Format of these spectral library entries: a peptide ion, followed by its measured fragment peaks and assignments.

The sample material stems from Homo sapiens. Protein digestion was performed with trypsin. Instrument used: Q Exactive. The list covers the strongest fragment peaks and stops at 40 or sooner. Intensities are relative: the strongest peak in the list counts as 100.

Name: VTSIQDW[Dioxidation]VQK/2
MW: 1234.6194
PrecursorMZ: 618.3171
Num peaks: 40
101.07 14 immonium Q
117.10 6
120.08 9
128.11 37
129.10 29 y1-H2O
130.09 14 y1-NH3
136.08 8
138.09 6
147.11 24 y1
155.12 12
173.13 100 a2
175.12 7
183.11 26 b2-H2O
201.12 55 b2
228.13 8 int VQ
239.15 6
240.13 10
242.15 7 int IQ
244.09 17 int QD
252.13 19
257.16 21 y2-H2O
258.14 31 y2-NH3
270.14 47 b3-H2O
272.14 6
275.17 27 y2
284.16 7
300.13 9
305.78 9
374.24 16 y3
383.23 9 b4-H2O
574.30 16 y4-H2O
592.31 7 y4
707.33 12 y5
817.39 7 y6-H2O
818.37 11 y6-NH3
835.39 23 y6
948.48 8 y7
1007.49 7
1017.49 6 y8-H2O
1035.51 24 y8
Match probability: 0.90

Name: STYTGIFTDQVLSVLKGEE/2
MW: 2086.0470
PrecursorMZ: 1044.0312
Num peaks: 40
104.05 10
120.08 18 immonium F
126.05 6
129.10 50
136.08 66 immonium Y
138.06 13
168.07 6
171.11 12 int GI
204.09 13
237.12 6 int TY-CO
242.19 15 int LK
261.16 6 int IF
265.12 14 int TY
274.09 11
284.13 12
305.78 30
324.15 10 a3
334.14 22 b3-H2O
453.20 6 b4
462.22 46 y4
474.20 23
492.21 26 b5-H2O
510.22 12 b5
569.33 100
575.31 32 y5
587.28 15
605.29 13 b6-H2O
674.37 6 y6
678.86 6
679.35 12
714.37 13
761.40 28 y7
874.48 21 y8
973.54 6 y9
997.54 37
999.53 7
1317.70 22 y12
1464.75 23 y13
1465.76 23 y13 iso1
1634.84 12 y15
Match probability: 0.99

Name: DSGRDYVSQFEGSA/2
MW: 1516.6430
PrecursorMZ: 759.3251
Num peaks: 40
101.07 23 immonium Q
102.06 14 immonium E
117.07 12 int SG-CO
120.08 100 immonium F
129.10 27
130.07 44
136.08 17 immonium Y
145.06 46 int SG
147.11 13
156.08 12
159.09 23
170.06 13
175.12 15
177.09 41 y2
185.13 17
199.18 18
216.10 54 y3-H2O
234.11 15 y3
249.12 15 int FE-CO
277.12 43 int FE
299.06 16
305.76 27
305.80 13
334.14 15 int FEG
345.14 14 y4-H2O
363.16 16 y4
415.19 17
492.21 17 y5-H2O
510.22 12 y5
694.28 19 b6
765.36 28 a7
793.35 84 b7
880.38 20 b8
933.54 16
1008.44 73 b9
1009.43 28
1127.50 17
1155.52 27 b10
1156.50 15
1284.56 26 b11
Match probability: 0.90